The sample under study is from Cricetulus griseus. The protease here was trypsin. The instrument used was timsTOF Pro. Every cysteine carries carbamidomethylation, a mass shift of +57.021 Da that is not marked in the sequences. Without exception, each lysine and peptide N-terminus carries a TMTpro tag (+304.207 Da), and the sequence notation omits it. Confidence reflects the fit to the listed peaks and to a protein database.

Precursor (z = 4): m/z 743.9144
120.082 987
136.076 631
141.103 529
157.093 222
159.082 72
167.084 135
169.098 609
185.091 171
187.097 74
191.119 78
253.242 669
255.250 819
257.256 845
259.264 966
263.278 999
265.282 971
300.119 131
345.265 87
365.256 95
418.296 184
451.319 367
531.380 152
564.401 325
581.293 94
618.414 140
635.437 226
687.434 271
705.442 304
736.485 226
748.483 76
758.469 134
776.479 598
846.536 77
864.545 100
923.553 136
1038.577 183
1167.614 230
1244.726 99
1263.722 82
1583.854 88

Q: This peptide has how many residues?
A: Length: 22 residues.

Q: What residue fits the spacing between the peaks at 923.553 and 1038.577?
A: They sit 115.024 apart, and that matches aspartate (D) (residue mass 115.027).

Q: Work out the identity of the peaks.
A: y1 +K at 451.32; y2 +I at 564.40; y3 +A at 635.44; y4 +T at 736.49; y5 +Q at 864.55; b1 +L at 418.30; b2 +L at 531.38; b3 +S at 618.41; b4 +S at 705.44; b5 +A at 776.48; b6 +F at 923.55; b7 +D at 1038.58; b8 +E at 1167.61; y5-H2O at 846.54; b4-H2O at 687.43; b5-H2O at 758.47; a5 at 748.48; internal PA-CO at 141.10; internal PA at 169.10; internal PS at 185.09; internal PSD at 300.12; internal PALPSD at 581.29; imm(F) at 120.08; imm(Y) at 136.08

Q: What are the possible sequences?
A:
* LLSSAFDEVYPALPSDVQTAIK [almost certain]